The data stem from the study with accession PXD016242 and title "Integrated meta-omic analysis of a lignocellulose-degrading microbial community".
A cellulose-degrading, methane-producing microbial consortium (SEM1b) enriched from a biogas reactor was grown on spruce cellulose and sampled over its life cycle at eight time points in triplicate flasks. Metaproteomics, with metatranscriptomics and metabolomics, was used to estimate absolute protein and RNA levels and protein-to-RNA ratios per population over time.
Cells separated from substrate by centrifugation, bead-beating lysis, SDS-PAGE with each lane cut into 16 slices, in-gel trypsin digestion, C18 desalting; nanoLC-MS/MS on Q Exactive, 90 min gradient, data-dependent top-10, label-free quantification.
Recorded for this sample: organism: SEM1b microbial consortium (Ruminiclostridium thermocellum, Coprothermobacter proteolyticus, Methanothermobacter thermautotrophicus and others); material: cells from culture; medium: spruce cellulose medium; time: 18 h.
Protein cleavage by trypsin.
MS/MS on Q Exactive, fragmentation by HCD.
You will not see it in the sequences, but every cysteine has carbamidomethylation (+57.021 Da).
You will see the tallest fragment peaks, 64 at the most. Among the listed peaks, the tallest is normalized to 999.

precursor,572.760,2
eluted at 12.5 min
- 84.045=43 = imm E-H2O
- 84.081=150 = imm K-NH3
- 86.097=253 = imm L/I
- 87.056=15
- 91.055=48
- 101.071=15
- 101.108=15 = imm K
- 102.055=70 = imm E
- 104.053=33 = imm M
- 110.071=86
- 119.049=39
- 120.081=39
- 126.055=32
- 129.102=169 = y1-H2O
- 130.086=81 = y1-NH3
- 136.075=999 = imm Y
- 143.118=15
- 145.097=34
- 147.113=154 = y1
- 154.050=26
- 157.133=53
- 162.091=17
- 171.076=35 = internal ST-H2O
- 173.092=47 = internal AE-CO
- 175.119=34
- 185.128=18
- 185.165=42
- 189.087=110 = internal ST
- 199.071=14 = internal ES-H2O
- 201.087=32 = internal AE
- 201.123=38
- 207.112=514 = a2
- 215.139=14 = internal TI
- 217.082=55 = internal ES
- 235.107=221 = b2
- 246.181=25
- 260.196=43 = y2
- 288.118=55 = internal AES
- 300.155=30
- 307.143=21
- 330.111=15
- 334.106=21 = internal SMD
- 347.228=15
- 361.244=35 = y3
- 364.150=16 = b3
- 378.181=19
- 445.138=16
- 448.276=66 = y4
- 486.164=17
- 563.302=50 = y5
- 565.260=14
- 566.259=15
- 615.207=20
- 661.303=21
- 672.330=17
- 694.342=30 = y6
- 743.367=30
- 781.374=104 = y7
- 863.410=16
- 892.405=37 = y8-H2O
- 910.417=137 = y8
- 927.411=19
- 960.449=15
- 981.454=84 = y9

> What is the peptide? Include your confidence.
* YAESMDSTIK: 0.90

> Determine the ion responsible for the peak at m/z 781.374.
The peak at m/z 781.374 is the ion y7, which here means the last 7 residues (SMDSTIK), charge 1+.

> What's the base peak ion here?
The peak at m/z 136.075 comes from imm Y, that is, the immonium ion of tyrosine.

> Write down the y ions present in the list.
y1, y2, y3, y4, y5, y6, y7, y8 and y9.